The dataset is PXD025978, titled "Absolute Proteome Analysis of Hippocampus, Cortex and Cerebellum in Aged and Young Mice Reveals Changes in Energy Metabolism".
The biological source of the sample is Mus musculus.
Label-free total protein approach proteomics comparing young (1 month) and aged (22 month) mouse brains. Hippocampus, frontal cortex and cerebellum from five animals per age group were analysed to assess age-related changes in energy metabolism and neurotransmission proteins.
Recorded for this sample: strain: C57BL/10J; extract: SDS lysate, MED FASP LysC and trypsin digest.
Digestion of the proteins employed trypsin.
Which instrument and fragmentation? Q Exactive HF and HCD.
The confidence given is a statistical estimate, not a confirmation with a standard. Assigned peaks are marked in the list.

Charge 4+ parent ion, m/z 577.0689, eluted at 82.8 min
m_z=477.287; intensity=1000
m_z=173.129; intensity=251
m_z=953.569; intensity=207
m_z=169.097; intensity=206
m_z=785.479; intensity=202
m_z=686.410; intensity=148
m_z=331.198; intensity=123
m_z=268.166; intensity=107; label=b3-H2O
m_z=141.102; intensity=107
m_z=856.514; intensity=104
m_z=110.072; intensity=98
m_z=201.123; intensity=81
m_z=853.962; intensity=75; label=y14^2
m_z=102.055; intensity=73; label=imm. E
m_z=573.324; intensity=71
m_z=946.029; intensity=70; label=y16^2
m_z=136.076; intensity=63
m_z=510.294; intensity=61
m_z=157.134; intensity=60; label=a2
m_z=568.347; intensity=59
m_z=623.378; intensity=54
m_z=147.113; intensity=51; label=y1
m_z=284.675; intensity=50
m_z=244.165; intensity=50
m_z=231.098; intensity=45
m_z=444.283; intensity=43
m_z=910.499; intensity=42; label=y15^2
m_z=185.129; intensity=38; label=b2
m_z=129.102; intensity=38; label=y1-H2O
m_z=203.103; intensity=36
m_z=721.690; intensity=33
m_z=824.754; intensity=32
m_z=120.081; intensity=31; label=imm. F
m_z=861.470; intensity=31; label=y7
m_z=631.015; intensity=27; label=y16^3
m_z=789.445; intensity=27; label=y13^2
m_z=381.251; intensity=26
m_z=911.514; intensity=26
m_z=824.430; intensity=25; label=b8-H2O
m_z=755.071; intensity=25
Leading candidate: IATEAIENFRTVVSLTREQK - 0.90
Mods: none | Formula: C100H169N29O33 | Error: +1.2 ppm | Share of listed intensity explained: 18% | Bond coverage: 7 of 19 | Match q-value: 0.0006 | Observed mass: 2304.246 Da | Stretches of unproven order: I1-A2, T3-E4, N8-V13, S14-Q19
Another precursor seems to contribute: SIPAVLEIPSK, 2+, precursor 577.35. Ions: b2 (201.123) | y3 (331.198) | y4 (444.283) | y5 (573.324) | y6 (686.410) | y7 (785.479) | y8 (856.514) | y9 (953.569)